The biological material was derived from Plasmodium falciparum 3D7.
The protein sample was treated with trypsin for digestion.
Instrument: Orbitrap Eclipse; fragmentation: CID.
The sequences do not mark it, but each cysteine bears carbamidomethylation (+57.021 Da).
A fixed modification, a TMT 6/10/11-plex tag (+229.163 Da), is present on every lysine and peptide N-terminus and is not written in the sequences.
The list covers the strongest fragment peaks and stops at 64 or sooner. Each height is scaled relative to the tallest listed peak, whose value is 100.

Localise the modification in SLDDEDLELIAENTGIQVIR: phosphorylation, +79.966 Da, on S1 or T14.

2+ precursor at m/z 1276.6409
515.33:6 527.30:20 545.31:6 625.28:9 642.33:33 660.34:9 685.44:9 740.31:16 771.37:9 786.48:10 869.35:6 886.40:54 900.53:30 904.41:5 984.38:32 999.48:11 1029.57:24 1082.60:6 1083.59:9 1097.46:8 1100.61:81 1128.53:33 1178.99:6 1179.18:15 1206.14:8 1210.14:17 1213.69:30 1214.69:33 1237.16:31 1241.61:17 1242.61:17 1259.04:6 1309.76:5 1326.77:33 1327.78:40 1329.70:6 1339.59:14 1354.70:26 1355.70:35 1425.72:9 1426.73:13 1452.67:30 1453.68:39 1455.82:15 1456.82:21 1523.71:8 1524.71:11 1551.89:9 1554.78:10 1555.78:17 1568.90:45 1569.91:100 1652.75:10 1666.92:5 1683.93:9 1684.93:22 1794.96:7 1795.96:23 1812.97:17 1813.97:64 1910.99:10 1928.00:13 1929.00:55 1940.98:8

Localized to S1: S[Phospho]LDDEDLELIAENTGIQVIR. There is a fit between y10+ at 1100.61, y12+ at 1326.77 and y14+ at 1568.90 and S1, and none between y10+ at 1100.61, y12+ at 1326.77 and y14+ at 1568.90 and T14.

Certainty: 99%
Identified fragments:
mz,ion
1100.61,y10+
886.40,b6-H3PO4+
1568.90,y14+
1327.78,y12+ 13C
1453.68,b10+ 13C
1355.70,b10-H3PO4+ 13C
642.33,b4-H3PO4+
1128.53,b8-H3PO4+
1214.69,y11+ 13C
1326.77,y12+
984.38,b6+
1452.67,b10+
900.53,y8+
1213.69,y11+
1354.70,b10-H3PO4+
1029.57,y9+
1456.82,y13+ 13C
527.30,b3-H3PO4+
1812.97,y16+
1242.61,b9-H3PO4+ 13C
1555.78,b12-H3PO4+ 13C
1241.61,b9-H3PO4+
740.31,b4+
1455.82,y13+
1339.59,b9+
1426.73,b11-H3PO4+ 13C
1928.00,y17+
1524.71,b11+ 13C
999.48,b7-H3PO4+
1554.78,b12-H3PO4+
1652.75,b12+
786.48,y7+
1425.72,b11-H3PO4+
685.44,y6+
625.28,b3+
771.37,b5-H3PO4+
1083.59,y10-NH3+
1683.93,y15+
1097.46,b7+
1523.71,b11+
1794.96,y16-H2O+
869.35,b5+
515.33,y4+
1082.60,y10-H2O+
1666.92,y15-NH3+